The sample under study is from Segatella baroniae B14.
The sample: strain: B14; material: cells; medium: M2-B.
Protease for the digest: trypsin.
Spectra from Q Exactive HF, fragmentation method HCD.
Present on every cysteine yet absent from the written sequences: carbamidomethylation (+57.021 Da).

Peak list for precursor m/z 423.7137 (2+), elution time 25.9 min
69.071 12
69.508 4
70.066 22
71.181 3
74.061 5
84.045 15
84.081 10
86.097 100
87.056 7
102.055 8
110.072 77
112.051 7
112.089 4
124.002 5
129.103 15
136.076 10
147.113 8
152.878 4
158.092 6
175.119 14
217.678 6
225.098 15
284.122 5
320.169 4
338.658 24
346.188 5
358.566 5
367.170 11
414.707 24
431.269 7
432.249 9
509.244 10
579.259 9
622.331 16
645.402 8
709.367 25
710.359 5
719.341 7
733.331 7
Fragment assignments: 86.097 -> imm L/I, 110.072 -> imm H, 709.367 -> y6, 414.707 -> parent-H2O++, 622.331 -> y5, 225.098 -> b2, 175.119 -> y1, 509.244 -> y4, 136.076 -> imm Y, 87.056 -> imm N, 158.092 -> y1-NH3, 346.188 -> y3, 112.089 -> imm R-NH3, 320.169 -> b3-H2O
Proposed sequence: HSLYGNR, probability 99%
Modifications: none | Theoretical neutral mass: 845.4144 Da | Error: -1.8 ppm | Share of listed intensity explained: 59% | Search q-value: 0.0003 | Taxon: Segatella baroniae | Neutral mass: 845.413 Da | Order not shown by the fragments: G5-N6